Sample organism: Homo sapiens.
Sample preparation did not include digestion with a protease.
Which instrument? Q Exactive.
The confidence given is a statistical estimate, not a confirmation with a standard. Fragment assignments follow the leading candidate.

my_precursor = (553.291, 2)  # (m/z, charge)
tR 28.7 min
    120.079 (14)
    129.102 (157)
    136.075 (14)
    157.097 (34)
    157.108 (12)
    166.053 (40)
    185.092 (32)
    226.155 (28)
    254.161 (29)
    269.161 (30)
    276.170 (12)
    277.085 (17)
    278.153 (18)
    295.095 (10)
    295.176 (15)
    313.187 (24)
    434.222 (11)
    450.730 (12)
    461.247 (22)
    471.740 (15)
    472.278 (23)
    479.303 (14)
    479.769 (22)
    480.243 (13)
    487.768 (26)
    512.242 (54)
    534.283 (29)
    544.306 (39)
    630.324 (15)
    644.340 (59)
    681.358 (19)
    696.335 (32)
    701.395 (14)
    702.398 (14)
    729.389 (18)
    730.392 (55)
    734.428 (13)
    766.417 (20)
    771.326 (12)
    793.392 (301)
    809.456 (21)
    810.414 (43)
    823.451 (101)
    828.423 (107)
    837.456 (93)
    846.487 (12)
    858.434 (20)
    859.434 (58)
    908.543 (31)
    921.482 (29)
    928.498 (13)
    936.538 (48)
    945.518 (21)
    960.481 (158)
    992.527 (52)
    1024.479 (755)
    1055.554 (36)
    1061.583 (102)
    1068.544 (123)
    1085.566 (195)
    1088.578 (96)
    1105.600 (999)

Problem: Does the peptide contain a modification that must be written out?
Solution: No reportable modification.

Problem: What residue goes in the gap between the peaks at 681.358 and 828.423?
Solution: The distance between the peaks is 147.065, which fits the residue mass of phenylalanine (F), 147.068.

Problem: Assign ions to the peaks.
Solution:
  278.153 y2
  696.335 y6
  793.392 y7
  921.482 y8
  461.247 y8(2+)
  185.092 b2
  313.187 b3
  681.358 b7
  828.423 b8
  295.176 b3-H2O
  810.414 b8-H2O
  157.097 a2
  120.079 imm(F)

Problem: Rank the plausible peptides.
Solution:
1) SPKPPSSFKM	99%

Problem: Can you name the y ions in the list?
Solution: y2, y6, y7 and y8.

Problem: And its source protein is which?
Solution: Denticleless protein homolog (DTL, Q9NZJ0), residues 490 to 499.